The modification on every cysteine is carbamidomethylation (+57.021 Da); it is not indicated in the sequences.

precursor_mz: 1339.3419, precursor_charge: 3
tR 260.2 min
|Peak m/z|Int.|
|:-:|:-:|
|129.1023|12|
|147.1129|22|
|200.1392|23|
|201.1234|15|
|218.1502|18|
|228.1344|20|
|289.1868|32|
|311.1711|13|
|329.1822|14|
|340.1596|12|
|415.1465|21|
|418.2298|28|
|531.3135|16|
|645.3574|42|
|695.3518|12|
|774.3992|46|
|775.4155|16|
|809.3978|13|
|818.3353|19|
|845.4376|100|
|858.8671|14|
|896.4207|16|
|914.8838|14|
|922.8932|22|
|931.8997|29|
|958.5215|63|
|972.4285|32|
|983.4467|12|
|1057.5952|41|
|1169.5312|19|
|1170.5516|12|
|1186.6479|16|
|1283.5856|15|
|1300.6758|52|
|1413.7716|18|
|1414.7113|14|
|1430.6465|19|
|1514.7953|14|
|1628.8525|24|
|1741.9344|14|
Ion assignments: 845.44: y_8, 958.52: y_9, 1300.68: y_12, 774.40: y_7, 645.36: y_6, 1057.60: y_10, 289.19: y_3, 418.23: y_4, 1628.85: y_15, 200.14: a_2, 147.11: y_1, 228.13: b_2, 1430.65: b_13, 1169.53: b_11, 1413.77: y_13, 218.15: y_2, 531.31: y_5, 896.42: b_9, 1283.59: b_12, 201.12: y_2-NH3, 329.18: int. LNT, 1514.80: y_14, 1741.93: y_16, 809.40: b_8, 311.17: int. LNT-H2O, 340.16: int. PGGQ, 695.35: b_7, 983.45: b_10, 129.10: y_1-H2O
Proposed peptides:
1. NLPGGQQNSSWNFSEDTVISILNTINEVIAENLEAAK, near certain, 99%
Elemental formula: C174H275N47O62
Calculated monoisotopic mass: 4014.9811 Da
Precursor mass error: +5.7 ppm
Matched intensity: 78%
Bond coverage: 23 of 36
Protein match: Catenin delta-1 (CTNND1, O60716)
Observed mass: 4015.004 Da
Stretches of unproven order: N1-L2, P3-Q7, S14-I21, N26-E27

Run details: Sample source (organism): Homo sapiens. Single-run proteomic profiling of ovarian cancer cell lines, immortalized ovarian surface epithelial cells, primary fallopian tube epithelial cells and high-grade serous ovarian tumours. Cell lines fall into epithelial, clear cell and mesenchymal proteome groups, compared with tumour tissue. Sample conditions: material: cell line; strain: KURAMOCHI. Protein cleavage by trypsin. Fragmentation | HCD.